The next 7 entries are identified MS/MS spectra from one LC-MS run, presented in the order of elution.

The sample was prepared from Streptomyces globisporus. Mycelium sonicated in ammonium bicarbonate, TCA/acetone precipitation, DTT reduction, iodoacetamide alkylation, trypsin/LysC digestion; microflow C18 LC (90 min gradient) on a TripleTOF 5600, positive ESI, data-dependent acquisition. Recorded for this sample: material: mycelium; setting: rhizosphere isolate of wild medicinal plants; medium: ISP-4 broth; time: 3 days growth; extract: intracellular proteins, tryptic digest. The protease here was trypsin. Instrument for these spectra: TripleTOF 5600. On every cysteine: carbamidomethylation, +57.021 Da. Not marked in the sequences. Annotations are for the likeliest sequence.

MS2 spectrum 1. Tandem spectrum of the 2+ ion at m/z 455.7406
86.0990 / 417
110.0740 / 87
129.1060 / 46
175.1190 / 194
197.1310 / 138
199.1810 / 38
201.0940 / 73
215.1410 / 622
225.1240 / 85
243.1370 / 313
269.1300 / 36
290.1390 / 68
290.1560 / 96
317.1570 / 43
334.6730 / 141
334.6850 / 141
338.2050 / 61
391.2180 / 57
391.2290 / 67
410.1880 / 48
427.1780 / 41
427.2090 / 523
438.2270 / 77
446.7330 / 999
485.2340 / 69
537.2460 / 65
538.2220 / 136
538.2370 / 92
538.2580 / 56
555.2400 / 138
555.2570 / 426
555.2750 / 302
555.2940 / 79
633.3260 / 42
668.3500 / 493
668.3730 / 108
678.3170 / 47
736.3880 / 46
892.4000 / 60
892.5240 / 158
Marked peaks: y1 +R at 175.1190 | y3 +HD at 427.2090 | y4 +Q at 555.2570 | y5 +L at 668.3500 | y5++ at 334.6730 | y6++ +L at 391.2180 | b2 +EL at 243.1370 | y4-H2O at 537.2460 | y4-NH3 at 538.2370 | y4-H2O++ at 269.1300 | b2-H2O at 225.1240 | b3-H2O at 338.2050 | a2 at 215.1410 | prec-H2O++ at 446.7330 | imm(L/I) at 86.0990 | imm(H) at 110.0740
Proposed sequence: ELLQHDR - 99%
Calculated monoisotopic mass: 909.4668 Da; Precursor error: -0.2 ppm; Organism: Streptomyces globisporus; Measured neutral mass: 909.467 Da

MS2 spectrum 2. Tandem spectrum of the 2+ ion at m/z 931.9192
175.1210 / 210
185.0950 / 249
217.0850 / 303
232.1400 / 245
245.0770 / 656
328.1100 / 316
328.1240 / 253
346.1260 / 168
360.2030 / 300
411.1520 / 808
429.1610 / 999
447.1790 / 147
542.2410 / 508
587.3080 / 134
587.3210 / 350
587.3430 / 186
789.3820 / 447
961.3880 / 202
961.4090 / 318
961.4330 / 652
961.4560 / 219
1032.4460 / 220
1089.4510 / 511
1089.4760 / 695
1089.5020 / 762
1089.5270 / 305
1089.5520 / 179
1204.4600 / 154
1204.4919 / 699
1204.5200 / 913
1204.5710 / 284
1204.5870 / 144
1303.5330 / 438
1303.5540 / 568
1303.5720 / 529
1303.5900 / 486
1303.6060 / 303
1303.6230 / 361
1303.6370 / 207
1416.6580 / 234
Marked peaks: y1 +R at 175.1210 | y2 +G at 232.1400 | y3 +Q at 360.2030 | y5 +QV at 587.3210 | y7 +SD at 789.3820 | y9 +GD at 961.4330 | y11 +GA at 1089.5020 | y12 +D at 1204.5200 | y13 +V at 1303.5900 | y14 +I at 1416.6580 | b2 +DE at 245.0770 | b3 +T at 346.1260 | b4 +T at 447.1790 | b3-H2O at 328.1100 | b4-H2O at 429.1610 | b5-H2O at 542.2410 | a2 at 217.0850
Proposed sequence: DETTIVDGAGDSDQVQGR - 99%
Calculated monoisotopic mass: 1861.8290 Da; Precursor error: -2.8 ppm; Organism: Streptomyces globisporus; Measured neutral mass: 1861.824 Da

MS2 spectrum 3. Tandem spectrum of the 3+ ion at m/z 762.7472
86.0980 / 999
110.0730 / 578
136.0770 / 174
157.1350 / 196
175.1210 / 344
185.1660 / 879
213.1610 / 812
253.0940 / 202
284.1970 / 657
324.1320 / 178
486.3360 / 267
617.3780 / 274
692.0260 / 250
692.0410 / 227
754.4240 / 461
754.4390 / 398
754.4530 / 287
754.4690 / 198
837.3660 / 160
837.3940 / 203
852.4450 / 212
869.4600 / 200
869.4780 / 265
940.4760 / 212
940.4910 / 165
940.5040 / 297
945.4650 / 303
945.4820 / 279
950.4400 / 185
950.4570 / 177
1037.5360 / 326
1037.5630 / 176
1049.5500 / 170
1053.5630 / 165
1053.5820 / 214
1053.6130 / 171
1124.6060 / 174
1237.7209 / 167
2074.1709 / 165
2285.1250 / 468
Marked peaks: y1 +R at 175.1210 | y4 +VVL at 486.3360 | y5 +M at 617.3780 | y6 +H at 754.4390 | y7 +D at 869.4600 | y8 +A at 940.5040 | y9 +L at 1053.5820 | y10 +A at 1124.6060 | y11 +L at 1237.7209 | y15++ at 852.4450 | y17++ +GE at 945.4820 | y19++ +AI at 1037.5360 | y19+++ at 692.0260 | b2 +IV at 213.1610 | b3 +A at 284.1970 | a2 at 185.1660 | internal HD at 253.0940 | internal GEH at 324.1320 | imm(L/I) at 86.0980 | imm(H) at 110.0730
Proposed sequence: IVAIGEHDVDLALADHMVVLR - 98%
Calculated monoisotopic mass: 2285.2202 Da; Precursor error: -0.2 ppm; Measured neutral mass: 2285.220 Da

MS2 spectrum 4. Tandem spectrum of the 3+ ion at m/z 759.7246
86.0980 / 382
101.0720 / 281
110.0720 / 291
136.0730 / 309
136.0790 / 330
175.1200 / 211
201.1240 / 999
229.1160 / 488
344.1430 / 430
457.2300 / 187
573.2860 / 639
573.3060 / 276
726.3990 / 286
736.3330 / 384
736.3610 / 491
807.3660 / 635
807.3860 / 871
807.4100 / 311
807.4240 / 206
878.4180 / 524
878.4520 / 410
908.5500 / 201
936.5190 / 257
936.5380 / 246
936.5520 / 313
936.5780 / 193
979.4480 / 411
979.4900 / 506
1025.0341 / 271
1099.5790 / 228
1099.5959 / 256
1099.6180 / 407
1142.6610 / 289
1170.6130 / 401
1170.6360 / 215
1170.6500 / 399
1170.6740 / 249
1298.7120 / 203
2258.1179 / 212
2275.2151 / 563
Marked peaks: y1 +R at 175.1200 | y5 at 573.2860 | y6 +Y at 736.3610 | y7 +A at 807.3860 | y8 +A at 878.4180 | y9 +T at 979.4900 | y18++ at 1025.0341 | b2 +DL at 229.1160 | b3 +D at 344.1430 | b4 +L at 457.2300 | b8 at 936.5520 | b9 +Y at 1099.6180 | b10 +A at 1170.6500 | b11 +Q at 1298.7120 | a2 at 201.1240 | a8 at 908.5500 | a10 at 1142.6610 | internal PIYAQ at 573.3060 | imm(L/I) at 86.0980 | imm(Q) at 101.0720 | imm(H) at 110.0720 | imm(Y) at 136.0730
Proposed sequence: DLDLLRPIYAQTAAYGHFGR - 99%
Calculated monoisotopic mass: 2276.1702 Da; Precursor error: -8.0 ppm; Organism: Streptomyces globisporus; Measured neutral mass: 2276.152 Da

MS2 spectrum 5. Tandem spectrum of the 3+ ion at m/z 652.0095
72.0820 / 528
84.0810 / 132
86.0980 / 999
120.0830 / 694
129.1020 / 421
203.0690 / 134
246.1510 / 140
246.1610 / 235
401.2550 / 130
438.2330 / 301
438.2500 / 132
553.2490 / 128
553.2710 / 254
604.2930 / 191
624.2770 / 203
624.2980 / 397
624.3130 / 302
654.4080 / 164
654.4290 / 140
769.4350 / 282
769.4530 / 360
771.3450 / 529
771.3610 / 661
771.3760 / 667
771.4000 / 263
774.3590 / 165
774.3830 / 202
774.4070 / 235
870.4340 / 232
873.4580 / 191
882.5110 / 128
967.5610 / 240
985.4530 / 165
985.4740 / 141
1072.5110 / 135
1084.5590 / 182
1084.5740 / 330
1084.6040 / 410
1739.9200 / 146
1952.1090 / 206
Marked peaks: y4 at 438.2330 | y5 +D at 553.2710 | y6 +A at 624.2980 | y7 +F at 771.3610 | y8 +V at 870.4340 | y9 +D at 985.4530 | y10 +S at 1072.5110 | b6 at 654.4080 | b7 +D at 769.4530 | b10 +ISD at 1084.5740 | y1-H2O at 129.1020 | imm(V) at 72.0820 | imm(K-NH3) at 84.0810 | imm(L/I) at 86.0980 | imm(F) at 120.0830
Proposed sequence: AKLELVDISDVFADSGFK - 99%
Calculated monoisotopic mass: 1953.0095 Da; Precursor error: -1.5 ppm; Organism: Streptomyces globisporus; Measured neutral mass: 1953.007 Da

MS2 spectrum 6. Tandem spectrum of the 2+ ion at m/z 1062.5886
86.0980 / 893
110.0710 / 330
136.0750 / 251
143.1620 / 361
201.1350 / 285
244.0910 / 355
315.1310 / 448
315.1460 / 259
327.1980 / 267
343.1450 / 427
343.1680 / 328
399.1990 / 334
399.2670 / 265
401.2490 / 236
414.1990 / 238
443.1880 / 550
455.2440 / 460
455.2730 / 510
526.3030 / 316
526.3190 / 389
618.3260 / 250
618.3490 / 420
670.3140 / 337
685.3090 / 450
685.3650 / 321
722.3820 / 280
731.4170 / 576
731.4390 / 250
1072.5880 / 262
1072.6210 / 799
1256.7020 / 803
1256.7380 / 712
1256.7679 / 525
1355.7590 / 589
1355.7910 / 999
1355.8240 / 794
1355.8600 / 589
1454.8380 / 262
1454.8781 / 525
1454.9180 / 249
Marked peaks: y5 at 618.3490 | y6 +L at 731.4390 | y9 +DLL at 1072.6210 | y11 +AL at 1256.7380 | y12 +V at 1355.8240 | y13 +V at 1454.8781 | b3 +VQD at 343.1680 | b4 +A at 414.1990 | b6 +QQ at 670.3140 | internal QDA at 315.1310 | internal QDAQ at 443.1880 | imm(L/I) at 86.0980
Proposed sequence: VQDAQQVVALDLLLTQIEK - 90%
Calculated monoisotopic mass: 2123.1838 Da; Precursor error: -9.9 ppm; Measured neutral mass: 2123.163 Da

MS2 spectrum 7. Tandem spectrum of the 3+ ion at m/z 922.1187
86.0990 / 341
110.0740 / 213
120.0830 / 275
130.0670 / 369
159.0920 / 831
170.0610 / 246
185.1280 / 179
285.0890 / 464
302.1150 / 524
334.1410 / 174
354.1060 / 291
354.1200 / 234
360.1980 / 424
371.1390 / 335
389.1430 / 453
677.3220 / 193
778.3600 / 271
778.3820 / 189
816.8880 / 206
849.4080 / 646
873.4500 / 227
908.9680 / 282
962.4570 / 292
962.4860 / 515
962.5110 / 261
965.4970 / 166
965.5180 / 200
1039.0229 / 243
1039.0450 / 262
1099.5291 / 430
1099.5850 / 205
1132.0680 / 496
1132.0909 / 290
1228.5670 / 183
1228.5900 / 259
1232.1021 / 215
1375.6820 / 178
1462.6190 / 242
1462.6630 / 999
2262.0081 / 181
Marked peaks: y3 +NAR at 360.1980 | y6 +TTD at 677.3220 | y7 +T at 778.3600 | y8 +A at 849.4080 | y9 +L at 962.4860 | y10 +H at 1099.5291 | y11 +E at 1228.5900 | y12 +F at 1375.6820 | y13 +S at 1462.6630 | y15++ +AV at 816.8880 | y16++ +L at 873.4500 | y17++ +A at 908.9680 | y18++ +L at 965.4970 | y19++ +F at 1039.0450 | y21++ +GE at 1132.0680 | b2 +WD at 302.1150 | b3 +S at 389.1430 | b3-H2O at 371.1390 | internal LA at 185.1280 | internal GEF at 334.1410 | imm(L/I) at 86.0990 | imm(H) at 110.0740 | imm(F) at 120.0830 | imm(W) at 159.0920
Proposed sequence: WDSLGEFLALAVSFEHLATTTDNAR - 99%
Calculated monoisotopic mass: 2763.3504 Da; Precursor error: -5.8 ppm; Measured neutral mass: 2763.334 Da